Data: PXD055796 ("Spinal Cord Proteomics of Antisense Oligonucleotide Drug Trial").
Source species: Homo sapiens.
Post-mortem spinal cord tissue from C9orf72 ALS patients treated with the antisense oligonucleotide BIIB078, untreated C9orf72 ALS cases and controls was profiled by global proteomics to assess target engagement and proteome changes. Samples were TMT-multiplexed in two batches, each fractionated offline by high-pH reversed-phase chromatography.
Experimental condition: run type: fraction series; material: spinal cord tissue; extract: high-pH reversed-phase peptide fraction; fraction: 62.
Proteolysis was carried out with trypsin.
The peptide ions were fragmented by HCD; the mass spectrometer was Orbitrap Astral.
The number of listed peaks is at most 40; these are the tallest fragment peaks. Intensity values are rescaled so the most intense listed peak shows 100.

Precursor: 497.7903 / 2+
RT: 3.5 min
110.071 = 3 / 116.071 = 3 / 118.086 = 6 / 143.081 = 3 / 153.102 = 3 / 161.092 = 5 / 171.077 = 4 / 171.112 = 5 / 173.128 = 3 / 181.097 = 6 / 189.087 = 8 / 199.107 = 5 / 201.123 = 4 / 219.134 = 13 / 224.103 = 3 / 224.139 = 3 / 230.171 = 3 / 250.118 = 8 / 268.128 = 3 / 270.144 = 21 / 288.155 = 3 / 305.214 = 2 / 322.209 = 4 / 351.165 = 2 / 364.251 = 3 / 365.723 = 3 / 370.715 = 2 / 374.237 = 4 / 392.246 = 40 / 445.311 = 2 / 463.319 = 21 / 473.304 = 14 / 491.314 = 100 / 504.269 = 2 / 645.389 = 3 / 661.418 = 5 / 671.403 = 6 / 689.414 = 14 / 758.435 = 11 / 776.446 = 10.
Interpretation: [TMTpro]-SVPTSTV
Estimated confidence: 98%
Elemental formula: C37[13C]7H76N8[15N]2O15 | Theoretical neutral mass: 993.5667 Da | Mass error: -0.7 ppm | Share of listed intensity explained: 79% | Cleavages seen: 5 of 6 | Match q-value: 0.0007 | Source protein: Transketolase (TKT, P29401) | Location: 439-445 | Protein's organism: Homo sapiens | Termini: one end was not made by the enzyme
Annotation:
m/z 118.09: y1+
m/z 161.09: TS-CO internal
m/z 171.08: TS-H2O internal
m/z 171.11: PT-CO internal
m/z 181.10: PT-H2O internal
m/z 189.09: TS internal
m/z 199.11: PT internal
m/z 201.12: y2-H2O+
m/z 219.13: y2+
m/z 288.16: y3-H2O+
m/z 305.21: whole tag
m/z 364.25: a1+
m/z 392.25: b1+
m/z 463.32: a2+
m/z 473.30: b2-H2O+
m/z 491.31: b2+
m/z 504.27: y5+
m/z 661.42: a4+
m/z 671.40: b4-H2O+
m/z 689.41: b4+
m/z 758.44: b5-H2O+
m/z 776.45: b5+